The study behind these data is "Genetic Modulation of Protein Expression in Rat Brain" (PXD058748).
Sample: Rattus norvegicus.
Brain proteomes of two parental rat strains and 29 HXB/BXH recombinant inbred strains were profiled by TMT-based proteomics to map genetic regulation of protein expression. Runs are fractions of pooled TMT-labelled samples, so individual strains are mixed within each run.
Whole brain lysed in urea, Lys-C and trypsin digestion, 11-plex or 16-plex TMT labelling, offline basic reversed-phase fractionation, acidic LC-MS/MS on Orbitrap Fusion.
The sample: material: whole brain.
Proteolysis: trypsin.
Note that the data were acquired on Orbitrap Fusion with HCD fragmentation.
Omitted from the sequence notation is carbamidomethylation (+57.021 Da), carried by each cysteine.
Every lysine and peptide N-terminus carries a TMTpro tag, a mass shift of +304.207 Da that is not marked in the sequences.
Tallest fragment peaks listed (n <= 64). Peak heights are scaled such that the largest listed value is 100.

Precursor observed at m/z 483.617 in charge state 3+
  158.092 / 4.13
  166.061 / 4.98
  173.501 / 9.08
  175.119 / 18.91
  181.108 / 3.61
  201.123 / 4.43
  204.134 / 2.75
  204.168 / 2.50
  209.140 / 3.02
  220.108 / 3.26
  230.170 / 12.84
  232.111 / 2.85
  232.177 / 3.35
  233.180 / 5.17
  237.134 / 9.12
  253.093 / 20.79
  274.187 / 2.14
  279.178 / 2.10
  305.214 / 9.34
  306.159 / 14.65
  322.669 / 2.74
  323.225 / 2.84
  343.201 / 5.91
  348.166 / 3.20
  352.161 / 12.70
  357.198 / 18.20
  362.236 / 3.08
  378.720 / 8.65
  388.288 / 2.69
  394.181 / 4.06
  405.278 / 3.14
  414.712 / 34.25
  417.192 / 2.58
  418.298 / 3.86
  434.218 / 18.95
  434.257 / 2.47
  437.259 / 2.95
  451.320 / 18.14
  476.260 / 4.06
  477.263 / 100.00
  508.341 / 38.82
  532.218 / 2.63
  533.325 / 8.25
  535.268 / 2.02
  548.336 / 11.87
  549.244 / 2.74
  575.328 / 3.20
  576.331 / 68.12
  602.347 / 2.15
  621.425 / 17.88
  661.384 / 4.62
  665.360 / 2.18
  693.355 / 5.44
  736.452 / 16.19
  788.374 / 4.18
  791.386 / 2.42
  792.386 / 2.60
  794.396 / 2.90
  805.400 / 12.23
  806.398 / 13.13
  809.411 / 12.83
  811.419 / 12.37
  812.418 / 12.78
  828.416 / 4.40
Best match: GDVHDIGK [firm]
Mods: only the fixed ones; Elemental formula: C51[13C]14H107N13[15N]4O19; Matched intensity: 59%; Backbone bonds with an ion: 7 of 7; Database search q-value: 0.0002
Peak labels:
209.140: internal VH-CO
237.134: internal VH
253.093: internal HD
305.214: tag ion
352.161: internal DVH
357.198: b4++
362.236: b1+
414.712: b5++
437.259: y5++
451.320: y1+
477.263: b2+
508.341: y2+
548.336: a3+
576.331: b3+
621.425: y3+
736.452: y4+
828.416: b5+